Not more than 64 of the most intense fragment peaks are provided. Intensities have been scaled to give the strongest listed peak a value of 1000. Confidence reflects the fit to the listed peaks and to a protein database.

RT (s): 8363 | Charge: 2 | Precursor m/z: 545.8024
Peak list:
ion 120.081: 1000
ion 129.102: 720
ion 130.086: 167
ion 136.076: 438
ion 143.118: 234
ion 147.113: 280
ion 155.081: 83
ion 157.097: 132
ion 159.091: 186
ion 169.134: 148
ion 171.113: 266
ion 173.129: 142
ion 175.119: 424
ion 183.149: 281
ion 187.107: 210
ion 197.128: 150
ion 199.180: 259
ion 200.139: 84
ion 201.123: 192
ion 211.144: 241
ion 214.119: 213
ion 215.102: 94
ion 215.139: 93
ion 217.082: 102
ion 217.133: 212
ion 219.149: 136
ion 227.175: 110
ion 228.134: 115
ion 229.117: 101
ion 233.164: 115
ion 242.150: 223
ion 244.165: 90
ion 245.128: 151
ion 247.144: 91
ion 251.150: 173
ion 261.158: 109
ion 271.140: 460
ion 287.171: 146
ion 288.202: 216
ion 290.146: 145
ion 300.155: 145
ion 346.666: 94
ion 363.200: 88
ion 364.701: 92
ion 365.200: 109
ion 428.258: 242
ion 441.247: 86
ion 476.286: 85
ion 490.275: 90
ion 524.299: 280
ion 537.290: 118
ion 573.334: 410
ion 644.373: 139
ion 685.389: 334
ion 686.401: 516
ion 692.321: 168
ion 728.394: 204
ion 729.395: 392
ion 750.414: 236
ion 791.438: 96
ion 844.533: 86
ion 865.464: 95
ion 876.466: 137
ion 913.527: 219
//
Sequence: KFSIPDLDR
Chance of being right: 90%
Modifications: none | Precursor mass error: +7.7 ppm | Intensity explained: 21% | Cleavages seen: 5 of 8 | Organism: Homo sapiens
Labelled peaks: 120.081 [F immonium], 175.119 [y1], 287.171 [b5^2+], 290.146 [y2], 363.200 [b3], 364.701 [y6^2+], 476.286 [b4], 537.290 [parent-17^2+], 573.334 [b5], 728.394 [y6]

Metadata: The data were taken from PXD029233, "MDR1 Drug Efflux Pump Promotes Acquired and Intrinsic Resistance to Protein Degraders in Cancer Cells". Sample organism: Homo sapiens. Recorded for this sample: strain: SUM159; material: cancer cells; resistance: MZ1-resistant; extract: total proteome. Digest: trypsin. The method of fragmentation was HCD.